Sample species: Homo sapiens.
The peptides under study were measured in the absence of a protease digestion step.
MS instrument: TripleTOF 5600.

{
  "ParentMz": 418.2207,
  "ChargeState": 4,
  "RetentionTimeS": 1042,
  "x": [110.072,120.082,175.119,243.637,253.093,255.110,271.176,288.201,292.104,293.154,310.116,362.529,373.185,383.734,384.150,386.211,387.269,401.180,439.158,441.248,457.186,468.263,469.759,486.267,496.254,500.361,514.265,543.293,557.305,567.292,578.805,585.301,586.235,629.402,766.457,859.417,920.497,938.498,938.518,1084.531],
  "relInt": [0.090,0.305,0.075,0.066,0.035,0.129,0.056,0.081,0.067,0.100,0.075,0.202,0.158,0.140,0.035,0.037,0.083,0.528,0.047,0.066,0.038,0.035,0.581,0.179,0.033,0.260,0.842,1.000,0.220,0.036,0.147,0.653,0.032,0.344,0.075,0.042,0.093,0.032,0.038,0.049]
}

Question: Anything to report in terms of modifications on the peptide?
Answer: Nope.

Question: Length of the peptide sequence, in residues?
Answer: The peptide is 14 residues long.

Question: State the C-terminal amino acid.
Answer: Arginine [R].

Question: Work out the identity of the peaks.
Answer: imm. H (110.072) | imm. F (120.082) | y1 (175.119) | internal-DH (253.093) | b2-NH3 (255.110) | y2-NH3 (271.176) | y2 (288.201) | b5++ (293.154) | internal-GDH (310.116) | y9+++ (362.529) | a3 (373.185) | y6++ (383.734) | b3-NH3 (384.150) | y10+++ (386.211) | y3 (387.269) | b3 (401.180) | internal-GDHE (439.158) | y7++ (441.248) | internal-FGDH (457.186) | y8++ (469.759) | a4 (486.267) | b4-H2O (496.254) | y4 (500.361) | b4 (514.265) | y9++ (543.293) | a5 (557.305) | b5-H2O (567.292) | y10++ (578.805) | b5 (585.301) | y5 (629.402) | y6 (766.457) | y8-H2O (920.497) | y8 (938.498)

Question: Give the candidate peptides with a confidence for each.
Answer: DRELAFGDHELVIR
Match confidence: 0.99

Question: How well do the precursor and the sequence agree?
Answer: Theory gives m/z 418.2219; the error is then -2.8 ppm.